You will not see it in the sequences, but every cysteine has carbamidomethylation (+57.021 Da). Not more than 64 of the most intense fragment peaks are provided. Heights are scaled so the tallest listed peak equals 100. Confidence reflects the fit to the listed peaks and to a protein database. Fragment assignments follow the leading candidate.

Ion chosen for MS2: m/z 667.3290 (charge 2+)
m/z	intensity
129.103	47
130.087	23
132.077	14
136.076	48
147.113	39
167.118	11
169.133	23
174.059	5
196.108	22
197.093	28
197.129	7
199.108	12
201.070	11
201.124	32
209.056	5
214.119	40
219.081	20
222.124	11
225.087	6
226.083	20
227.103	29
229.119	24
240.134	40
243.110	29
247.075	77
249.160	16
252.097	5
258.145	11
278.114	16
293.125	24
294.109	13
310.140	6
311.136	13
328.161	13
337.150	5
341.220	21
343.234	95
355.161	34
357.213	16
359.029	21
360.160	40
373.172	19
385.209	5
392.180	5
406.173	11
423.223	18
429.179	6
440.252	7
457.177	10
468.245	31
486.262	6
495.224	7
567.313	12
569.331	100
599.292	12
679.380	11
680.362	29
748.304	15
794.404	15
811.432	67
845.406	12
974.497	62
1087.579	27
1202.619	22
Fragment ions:
147.11	y1+
343.23	y3+
569.33	y5+
811.43	y7+
974.50	y8+
1087.58	y9+
247.08	b2+
360.16	b3+
129.10	y1-H2O+
130.09	y1-NH3+
679.38	y6-H2O+
680.36	y6-NH3+
794.40	y7-NH3+
748.30	b6-NH3+
219.08	a2+
169.13	internal-PV-CO
197.13	internal-PV
199.11	internal-PE-CO
201.12	internal-DL-CO
227.10	internal-PE
229.12	internal-DL
243.11	internal-NQ
278.11	internal-YN
337.15	internal-QPE-H2O
355.16	internal-QPE
392.18	internal-DLY
406.17	internal-YNQ
423.22	internal-PEPV
136.08	Y immonium
Shortlist:
1) MDLYNQPEPVK | 99%
Monoisotopic mass: 1332.6384 Da
Error: +3.8 ppm
Matched intensity: 65%
Backbone bonds with an ion: 6 of 10
Taxon: Homo sapiens
Neutral mass: 1332.643 Da
Residues whose order the peaks leave open: M1-D2, N5-Q6, P7-E8, P9-V10

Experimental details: Organism(s): Homo sapiens. Fragmentation technique: HCD.